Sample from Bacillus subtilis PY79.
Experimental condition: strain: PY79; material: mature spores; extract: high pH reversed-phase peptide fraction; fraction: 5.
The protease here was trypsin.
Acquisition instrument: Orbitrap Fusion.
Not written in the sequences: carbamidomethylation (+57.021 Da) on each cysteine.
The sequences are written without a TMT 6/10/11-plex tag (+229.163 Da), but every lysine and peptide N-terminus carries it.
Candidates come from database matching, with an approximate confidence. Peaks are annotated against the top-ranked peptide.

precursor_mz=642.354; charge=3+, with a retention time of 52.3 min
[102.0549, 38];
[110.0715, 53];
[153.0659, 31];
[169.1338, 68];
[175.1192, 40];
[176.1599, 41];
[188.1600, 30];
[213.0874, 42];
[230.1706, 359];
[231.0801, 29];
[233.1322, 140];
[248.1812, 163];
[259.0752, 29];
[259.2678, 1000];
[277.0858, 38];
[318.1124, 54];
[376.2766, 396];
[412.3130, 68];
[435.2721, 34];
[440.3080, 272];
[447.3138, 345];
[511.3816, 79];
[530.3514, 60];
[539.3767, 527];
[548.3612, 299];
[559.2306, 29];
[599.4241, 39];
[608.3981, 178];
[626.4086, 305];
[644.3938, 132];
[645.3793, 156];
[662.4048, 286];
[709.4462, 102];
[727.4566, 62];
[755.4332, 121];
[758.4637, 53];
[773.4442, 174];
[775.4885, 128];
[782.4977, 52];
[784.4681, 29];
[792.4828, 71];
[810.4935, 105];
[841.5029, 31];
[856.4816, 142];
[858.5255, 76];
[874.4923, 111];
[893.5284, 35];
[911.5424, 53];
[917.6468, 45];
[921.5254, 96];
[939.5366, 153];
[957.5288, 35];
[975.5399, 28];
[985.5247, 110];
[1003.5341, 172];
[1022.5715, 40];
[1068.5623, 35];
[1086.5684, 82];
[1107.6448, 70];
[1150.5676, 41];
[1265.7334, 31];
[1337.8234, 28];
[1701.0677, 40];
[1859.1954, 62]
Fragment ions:
ion	m/z
y1 +K	376.2766
y2 +A	447.3138
y3 +T	548.3612
y4 +N	662.4048
y5 +L	775.4885
b2 +PL	440.3080
b3 +V	539.3767
b4 +S	626.4086
b5 +M(ox)	773.4442
b6 +T	874.4923
b7 +E	1003.5341
b8 +M(ox)	1150.5676
y3-H2O	530.3514
y4-H2O	644.3938
y4-NH3	645.3793
y5-NH3	758.4637
y6-CH4SO	858.5255
b4-H2O	608.3981
b5-CH4SO	709.4462
b5-H2O	755.4332
b6-CH4SO	810.4935
b6-H2O	856.4816
b7-CH4SO	939.5366
b7-H2O	985.5247
b8-CH4SO	1086.5684
a2	412.3130
a3	511.3816
a7	975.5399
internal EM(ox)-H2O	259.0752
internal EM(ox)	277.0858
Imm-E	102.0549
tag ion	230.1706
ID: PLVSM(ox)TEM(ox)LNTAK [99%]
Chemical formula: C77[13C]8H147N17[15N]2O26S2 | Monoisotopic mass: 1924.0415 Da | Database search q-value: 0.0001 | From protein: Probable fructose-bisphosphate aldolase (fbaA, P13243) | Residues: 2-14 | Taxon: Bacillus subtilis